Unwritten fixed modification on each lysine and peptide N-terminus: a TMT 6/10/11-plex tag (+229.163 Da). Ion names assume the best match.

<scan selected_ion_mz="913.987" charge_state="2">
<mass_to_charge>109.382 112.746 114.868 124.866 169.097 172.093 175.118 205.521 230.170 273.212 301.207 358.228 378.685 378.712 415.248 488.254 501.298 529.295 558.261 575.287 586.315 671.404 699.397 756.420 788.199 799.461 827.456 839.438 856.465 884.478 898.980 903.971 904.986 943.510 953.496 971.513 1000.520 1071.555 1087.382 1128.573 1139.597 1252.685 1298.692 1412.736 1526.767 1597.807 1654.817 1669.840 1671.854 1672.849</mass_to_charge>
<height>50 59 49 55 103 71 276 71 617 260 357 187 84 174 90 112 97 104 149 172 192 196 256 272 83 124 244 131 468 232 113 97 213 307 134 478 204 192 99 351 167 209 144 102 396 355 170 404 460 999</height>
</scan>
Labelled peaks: 175.118 -> y1 | 488.254 -> y5 | 575.287 -> y6 | 856.465 -> y9 | 1000.520 -> y11 | 1071.555 -> y12 | 1128.573 -> y13 | 1298.692 -> y15 | 1412.736 -> y17 | 1526.767 -> y19 | 301.207 -> b1 | 358.228 -> b2 | 415.248 -> b3 | 529.295 -> b5 | 586.315 -> b6 | 699.397 -> b7 | 756.420 -> b8 | 827.456 -> b9 | 884.478 -> b10 | 971.513 -> b11 | 1139.597 -> b13 | 1252.685 -> b14 | 558.261 -> y6-NH3 | 839.438 -> y9-NH3 | 953.496 -> b11-H2O | 273.212 -> a1 | 501.298 -> a5 | 671.404 -> a7 | 799.461 -> a9 | 943.510 -> a11 | 904.986 -> precursor-H2O^2+ | 169.097 -> PA internal | 230.170 -> intact tag
Rank 1: AGGGGGLGAGSPALSGGQAR
Estimated probability: 99%
PTMs: only the fixed ones | Monoisotopic mass: 1825.9598 Da | Share of listed intensity explained: 69% | Cleavages seen: 14 of 19 | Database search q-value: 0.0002 | Measured neutral mass: 1825.959 Da

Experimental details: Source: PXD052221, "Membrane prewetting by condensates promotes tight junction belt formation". Taxonomy: Canis lupus familiaris. Sample conditions: strain: MDCK-II. Cleavage enzyme: trypsin. Instrument for these spectra: Orbitrap Fusion Lumos.